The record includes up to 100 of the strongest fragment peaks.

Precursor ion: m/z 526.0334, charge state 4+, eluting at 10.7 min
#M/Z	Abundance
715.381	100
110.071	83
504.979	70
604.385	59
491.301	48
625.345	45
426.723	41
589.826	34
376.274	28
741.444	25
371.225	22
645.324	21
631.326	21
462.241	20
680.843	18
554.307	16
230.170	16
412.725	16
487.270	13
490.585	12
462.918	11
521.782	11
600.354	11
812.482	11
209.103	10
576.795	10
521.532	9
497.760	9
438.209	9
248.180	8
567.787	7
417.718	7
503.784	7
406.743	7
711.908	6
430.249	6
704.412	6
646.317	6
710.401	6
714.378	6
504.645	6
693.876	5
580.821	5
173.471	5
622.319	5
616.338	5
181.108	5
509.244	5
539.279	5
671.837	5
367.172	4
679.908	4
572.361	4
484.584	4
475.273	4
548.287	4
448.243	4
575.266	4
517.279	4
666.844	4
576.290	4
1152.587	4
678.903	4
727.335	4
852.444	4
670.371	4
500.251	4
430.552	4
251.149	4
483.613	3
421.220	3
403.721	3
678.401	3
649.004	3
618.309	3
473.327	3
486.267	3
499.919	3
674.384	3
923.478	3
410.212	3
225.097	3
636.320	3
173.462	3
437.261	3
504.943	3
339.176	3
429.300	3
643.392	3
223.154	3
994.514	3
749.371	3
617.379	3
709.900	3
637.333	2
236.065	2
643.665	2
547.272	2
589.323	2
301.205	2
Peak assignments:
- Imm-H, 110.071
- internal HA-CO, 181.108
- internal HA, 209.103
- internal HL-CO, 223.154
- intact tag, 230.170
- internal HL, 251.149
- b1, 301.205
- internal ATGH, 367.172
- y4^2+, 371.225
- y1, 376.274
- y5^2+, 406.743
- b6-H2O^2+, 417.718
- b6^2+, 426.723
- b2, 430.249
- b11^3+, 430.552
- b7^2+, 462.241
- y11^3+, 462.918
- y6^2+, 475.273
- b3, 487.270
- y2, 491.301
- b8^2+, 497.760
- b13^3+, 499.919
- b13^3+ isotope, 500.251
- y7^2+, 503.784
- precursor-H2O^4+, 521.532
- precursor-NH3^4+, 521.782
- b9-H2O^2+, 539.279
- b9^2+, 548.287
- y8^2+, 554.307
- b10-H2O^2+, 567.787
- a4, 572.361
- b10^2+, 576.795
- y9-H2O^2+, 580.821
- y9^2+, 589.826
- b4, 600.354
- y3, 604.385
- y10-H2O^2+, 616.338
- y10^2+, 625.345
- b11-H2O^2+, 636.320
- b11^2+, 645.324
- b12-H2O^2+, 671.837
- b12^2+, 680.843
- y11^2+, 693.876
- b5, 715.381
- y4, 741.444
- b13^2+, 749.371
- y5, 812.482
- b6, 852.444
- b7, 923.478
- b8, 994.514
- b10, 1152.587
Assignment: (tmt)-AEGLDHAATGHAHLDK(tmt)
Certainty: 99%
Lower-ranked matches: nothing close
Modified residues: a TMT 6/10/11-plex tag on the N-terminus and a TMT 6/10/11-plex tag on K16
Chemical formula: C85[13C]8H147N25[15N]2O28
Theoretical neutral mass: 2100.1118 Da
Matched intensity: 73%
Neutral mass: 2100.104 Da
Order taken from the database: none

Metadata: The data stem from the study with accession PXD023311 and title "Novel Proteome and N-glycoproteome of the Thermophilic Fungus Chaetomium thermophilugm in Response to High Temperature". Derived from Thermochaetoides thermophila. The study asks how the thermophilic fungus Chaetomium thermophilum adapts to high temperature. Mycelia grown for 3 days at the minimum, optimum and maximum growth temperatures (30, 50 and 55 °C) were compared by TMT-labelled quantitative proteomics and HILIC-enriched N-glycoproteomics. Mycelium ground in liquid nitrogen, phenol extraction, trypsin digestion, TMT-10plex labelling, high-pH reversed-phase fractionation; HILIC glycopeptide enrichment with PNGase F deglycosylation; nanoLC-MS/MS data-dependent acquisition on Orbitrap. Sample conditions: strain: CGMCC 3.17990; material: mycelium; medium: CCM medium; time: 3 days growth; temperature: 30, 50 and 55 °C mixed in one TMT set; fraction: 10. The peptides result from digestion with trypsin. Mass spectrometer: Q Exactive Plus. Fragmentation method: HCD.